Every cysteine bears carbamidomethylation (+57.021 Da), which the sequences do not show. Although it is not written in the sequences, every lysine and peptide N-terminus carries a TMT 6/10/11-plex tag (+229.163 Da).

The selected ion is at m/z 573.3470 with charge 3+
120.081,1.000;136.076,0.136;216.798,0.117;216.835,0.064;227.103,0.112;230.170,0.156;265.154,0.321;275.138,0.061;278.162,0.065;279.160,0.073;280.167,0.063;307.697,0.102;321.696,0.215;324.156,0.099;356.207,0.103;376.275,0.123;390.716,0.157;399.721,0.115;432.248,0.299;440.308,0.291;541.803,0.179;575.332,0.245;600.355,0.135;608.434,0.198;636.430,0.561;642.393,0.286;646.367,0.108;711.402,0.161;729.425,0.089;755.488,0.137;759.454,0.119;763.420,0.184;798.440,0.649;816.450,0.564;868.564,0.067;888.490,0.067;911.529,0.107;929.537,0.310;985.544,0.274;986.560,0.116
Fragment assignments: y(5) (575.332) | y(6) (646.367) | y(7) (759.454) | y(8) (888.490) | y(9) (985.544) | y(10)++ (541.803) | b(2) (440.308) | b(4) (636.430) | a(4) (608.434) | PPE internal (324.156) | Imm-F (120.081) | whole tag (230.170)
Best match: PLPVPPELAPFVGR
Probability: 99%
Lower-ranked matches: none in contention
Calculated mass: 1717.0130 Da
Error: +3.6 ppm
Share of listed intensity explained: 40%
Cleavages seen: 7 of 13
Source protein: BAR/IMD domain-containing adapter protein 2 (Baiap2, Q6GMN2)

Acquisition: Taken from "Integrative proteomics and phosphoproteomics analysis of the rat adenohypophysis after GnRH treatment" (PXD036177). The sample under study is from Rattus norvegicus. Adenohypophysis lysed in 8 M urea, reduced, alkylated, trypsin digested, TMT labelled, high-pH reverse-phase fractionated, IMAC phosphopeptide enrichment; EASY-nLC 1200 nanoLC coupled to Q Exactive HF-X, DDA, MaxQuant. Sample conditions: material: adenohypophysis; multiplexed conditions: negative control and GnRH (gonadorelin) treated. Proteolysis was carried out with trypsin. Dissociation method: HCD.